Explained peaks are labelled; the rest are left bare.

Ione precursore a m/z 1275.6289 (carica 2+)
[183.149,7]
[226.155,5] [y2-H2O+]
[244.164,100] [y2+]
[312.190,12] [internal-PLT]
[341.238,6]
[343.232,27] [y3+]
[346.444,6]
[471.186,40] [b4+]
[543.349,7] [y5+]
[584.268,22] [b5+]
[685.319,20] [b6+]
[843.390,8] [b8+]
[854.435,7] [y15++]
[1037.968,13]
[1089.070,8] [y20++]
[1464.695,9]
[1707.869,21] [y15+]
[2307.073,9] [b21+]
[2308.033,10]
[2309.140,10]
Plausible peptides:
#1 [Gln->pyro-Glu]-QFDPLTGTPLTHEAC[Carbamidomethyl]DQLTVVPK | 90%
Modifications: cyclisation to pyroglutamate on the N-terminus and carbamidomethylation on C15 | Formula: C113H176N28O37S | Calculated mass: 2549.2472 Da | Mass error: -1.5 ppm | Intensity explained: 82% | Bond coverage: 8 of 22 | Taxon: Pseudomonas aeruginosa

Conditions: The sample was obtained from Pseudomonas aeruginosa PAO1. Recorded for this sample: material: cells; medium: M9 minimal medium; time: 16 h (mid-log phase). Protease: trypsin. The measurements were made on Q Exactive.